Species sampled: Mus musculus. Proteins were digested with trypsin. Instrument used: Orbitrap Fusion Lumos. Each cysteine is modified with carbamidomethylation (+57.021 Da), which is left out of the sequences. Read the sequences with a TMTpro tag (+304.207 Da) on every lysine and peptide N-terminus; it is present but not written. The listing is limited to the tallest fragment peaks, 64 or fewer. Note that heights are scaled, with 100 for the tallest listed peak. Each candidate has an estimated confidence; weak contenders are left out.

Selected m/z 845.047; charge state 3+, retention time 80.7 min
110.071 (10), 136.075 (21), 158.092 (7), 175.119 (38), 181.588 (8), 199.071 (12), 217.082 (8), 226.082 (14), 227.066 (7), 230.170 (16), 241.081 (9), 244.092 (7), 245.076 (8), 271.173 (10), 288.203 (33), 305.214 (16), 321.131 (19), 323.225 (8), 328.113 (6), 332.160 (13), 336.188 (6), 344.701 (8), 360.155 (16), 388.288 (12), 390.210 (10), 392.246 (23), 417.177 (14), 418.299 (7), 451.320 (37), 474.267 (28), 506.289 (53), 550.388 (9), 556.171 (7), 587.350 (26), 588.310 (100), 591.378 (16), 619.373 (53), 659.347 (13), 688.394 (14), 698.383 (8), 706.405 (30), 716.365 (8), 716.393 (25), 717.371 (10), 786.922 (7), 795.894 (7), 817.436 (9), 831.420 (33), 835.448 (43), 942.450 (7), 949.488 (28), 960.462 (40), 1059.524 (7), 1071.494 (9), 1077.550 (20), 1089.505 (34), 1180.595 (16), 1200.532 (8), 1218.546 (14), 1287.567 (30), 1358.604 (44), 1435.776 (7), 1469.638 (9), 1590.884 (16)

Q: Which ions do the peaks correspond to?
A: {"175.119": "y1 +R", "288.203": "y2 +L", "474.267": "y4 +GE", "587.350": "y5 +L", "716.393": "y6 +E", "831.420": "y7 +D", "960.462": "y8 +E", "1089.505": "y9 +E", "1218.546": "y10 +E", "392.246": "b1 +S", "506.289": "b2 +N", "619.373": "b3 +L", "706.405": "b4 +S", "835.448": "b5 +E", "949.488": "b6 +N", "1077.550": "b7 +Q", "158.092": "y1-NH3", "271.173": "y2-NH3", "698.383": "y6-H2O", "942.450": "y8-H2O", "1071.494": "y9-H2O", "1200.532": "y10-H2O", "1287.567": "y11-H3PO4", "1358.604": "y12-H3PO4", "688.394": "b4-H2O", "817.436": "b5-H2O", "591.378": "a3", "199.071": "SE-H2O internal", "217.082": "SE internal", "226.082": "EN-H2O internal", "227.066": "ED-H2O internal", "244.092": "EN internal", "245.076": "ED internal", "305.214": "cleaved tag"}

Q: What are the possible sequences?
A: SNLSENQAS[Phospho]EEEDELGELR
Est. probability: 99%